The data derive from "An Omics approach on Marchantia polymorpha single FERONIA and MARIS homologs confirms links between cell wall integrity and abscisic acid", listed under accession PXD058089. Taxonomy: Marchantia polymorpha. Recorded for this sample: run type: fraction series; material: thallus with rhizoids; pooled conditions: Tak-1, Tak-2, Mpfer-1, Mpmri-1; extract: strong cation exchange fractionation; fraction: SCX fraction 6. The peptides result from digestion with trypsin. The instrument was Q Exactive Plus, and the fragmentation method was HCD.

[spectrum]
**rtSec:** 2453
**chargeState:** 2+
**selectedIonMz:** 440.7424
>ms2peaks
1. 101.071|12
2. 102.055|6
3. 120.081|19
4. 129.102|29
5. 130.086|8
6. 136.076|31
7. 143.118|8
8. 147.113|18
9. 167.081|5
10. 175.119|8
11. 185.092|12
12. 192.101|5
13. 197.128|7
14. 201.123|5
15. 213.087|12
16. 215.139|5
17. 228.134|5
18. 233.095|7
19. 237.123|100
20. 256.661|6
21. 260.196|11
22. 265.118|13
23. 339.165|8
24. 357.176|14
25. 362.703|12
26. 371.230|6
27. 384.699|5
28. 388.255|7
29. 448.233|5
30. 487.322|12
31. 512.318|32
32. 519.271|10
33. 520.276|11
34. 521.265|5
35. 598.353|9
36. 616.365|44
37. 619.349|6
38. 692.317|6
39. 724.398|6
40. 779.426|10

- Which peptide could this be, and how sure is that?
  TYEVQLK
Confidence: confident, 99%
Also possible: n/a

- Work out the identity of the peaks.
  * 101.071 = imm(Q)
* 102.055 = imm(E)
* 129.102 = y1-H2O+
* 130.086 = y1-NH3+
* 136.076 = imm(Y)
* 147.113 = y1+
* 228.134 = VQ internal
* 237.123 = a2+
* 260.196 = y2+
* 265.118 = b2+
* 339.165 = EVQ-H2O internal
* 357.176 = EVQ internal
* 371.230 = y3-NH3+
* 388.255 = y3+
* 487.322 = y4+
* 598.353 = y5-H2O+
* 616.365 = y5+
* 779.426 = y6+

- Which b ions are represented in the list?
  b2.